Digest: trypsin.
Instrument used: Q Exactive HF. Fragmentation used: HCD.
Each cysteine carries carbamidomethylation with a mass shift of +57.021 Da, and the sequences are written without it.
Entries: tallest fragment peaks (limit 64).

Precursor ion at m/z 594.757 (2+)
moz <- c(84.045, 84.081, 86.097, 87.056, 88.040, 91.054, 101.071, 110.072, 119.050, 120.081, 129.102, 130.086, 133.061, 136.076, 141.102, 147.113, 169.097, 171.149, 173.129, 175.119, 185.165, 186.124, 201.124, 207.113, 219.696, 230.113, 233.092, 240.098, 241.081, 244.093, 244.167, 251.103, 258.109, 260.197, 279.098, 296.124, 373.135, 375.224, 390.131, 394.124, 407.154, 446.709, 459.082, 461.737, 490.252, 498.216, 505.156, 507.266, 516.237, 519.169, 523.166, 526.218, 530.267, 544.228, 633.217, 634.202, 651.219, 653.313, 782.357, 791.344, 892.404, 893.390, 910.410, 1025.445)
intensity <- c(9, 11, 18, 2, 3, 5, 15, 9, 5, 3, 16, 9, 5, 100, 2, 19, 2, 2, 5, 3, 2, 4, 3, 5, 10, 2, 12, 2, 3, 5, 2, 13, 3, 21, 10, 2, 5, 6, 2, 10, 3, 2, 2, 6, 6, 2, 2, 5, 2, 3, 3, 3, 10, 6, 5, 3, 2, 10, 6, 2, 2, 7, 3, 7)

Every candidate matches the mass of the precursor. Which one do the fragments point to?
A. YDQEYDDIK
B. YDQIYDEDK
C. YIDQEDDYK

YDQEYDDIK, listed as A.

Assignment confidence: 99%
Explained peaks:
84.045 imm(E-H2O)
84.081 imm(K-NH3)
86.097 imm(L/I)
88.040 imm(D)
101.071 imm(Q)
129.102 y1-H2O
130.086 y1-NH3
136.076 imm(Y)
147.113 y1
230.113 internal-QE-CO
240.098 internal-QE-H2O
244.093 internal-DQ
251.103 a2
258.109 internal-QE
260.197 y2
279.098 b2
373.135 internal-DQE
375.224 y3
390.131 b3-NH3
394.124 internal-YDD
407.154 b3
446.709 y7-H2O^2+
490.252 y4
519.169 b4-NH3
523.166 internal-EYDD
653.313 y5
782.357 y6
892.404 y7-H2O
893.390 y7-NH3
910.410 y7
1025.445 y8